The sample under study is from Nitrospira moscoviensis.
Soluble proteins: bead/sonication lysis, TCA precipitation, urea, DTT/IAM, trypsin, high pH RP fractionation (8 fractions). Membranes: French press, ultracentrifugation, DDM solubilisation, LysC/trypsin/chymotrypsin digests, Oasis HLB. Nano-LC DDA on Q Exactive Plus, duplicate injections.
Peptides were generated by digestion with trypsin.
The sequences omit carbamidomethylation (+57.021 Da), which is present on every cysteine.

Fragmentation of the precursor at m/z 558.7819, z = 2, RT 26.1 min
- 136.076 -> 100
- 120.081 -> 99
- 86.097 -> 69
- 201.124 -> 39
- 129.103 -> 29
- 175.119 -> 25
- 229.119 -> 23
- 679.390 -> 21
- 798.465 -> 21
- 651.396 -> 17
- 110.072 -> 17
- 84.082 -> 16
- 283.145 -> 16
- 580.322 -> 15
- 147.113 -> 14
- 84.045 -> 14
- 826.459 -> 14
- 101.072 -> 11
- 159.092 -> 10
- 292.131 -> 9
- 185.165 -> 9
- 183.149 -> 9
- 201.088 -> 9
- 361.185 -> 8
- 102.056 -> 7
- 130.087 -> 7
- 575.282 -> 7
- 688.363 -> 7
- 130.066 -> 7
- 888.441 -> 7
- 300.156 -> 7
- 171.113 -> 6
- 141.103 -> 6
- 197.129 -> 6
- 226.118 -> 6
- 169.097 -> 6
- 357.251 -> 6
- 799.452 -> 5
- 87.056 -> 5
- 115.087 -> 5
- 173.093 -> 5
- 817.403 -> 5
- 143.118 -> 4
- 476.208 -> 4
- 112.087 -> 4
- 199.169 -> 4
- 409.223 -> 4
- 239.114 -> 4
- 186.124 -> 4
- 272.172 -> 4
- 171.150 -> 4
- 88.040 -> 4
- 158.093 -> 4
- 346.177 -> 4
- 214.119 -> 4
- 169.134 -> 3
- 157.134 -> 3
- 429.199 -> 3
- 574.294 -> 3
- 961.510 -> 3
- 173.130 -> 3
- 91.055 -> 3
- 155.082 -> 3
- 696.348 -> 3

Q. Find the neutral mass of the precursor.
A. From (m/z − 1.00728) × 2 we get 1115.549 Da.

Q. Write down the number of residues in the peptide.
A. A total of 10 residues.

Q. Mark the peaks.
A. {"Imm-E-H2O": 84.045, "Imm-L/I": 86.097, "a1": 88.040, "Imm-E": 102.056, "Imm-R-NH3": 112.087, "y1-NH3": 158.093, "y1": 175.119, "a2": 201.124, "b2": 229.119, "b3": 300.156, "y3": 361.185, "b4": 429.199, "y4": 476.208, "y5": 575.282, "y6": 688.363, "y7": 817.403, "y8": 888.441}

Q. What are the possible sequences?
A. DLAEIVN[+0.9840]ADR
Confidence: 0.99

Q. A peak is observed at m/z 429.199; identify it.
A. It is b4 at m/z 429.199: the first 4 residues (DLAE), charge 1+.

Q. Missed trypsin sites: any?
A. Count: 0.

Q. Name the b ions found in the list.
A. b2, b3 and b4.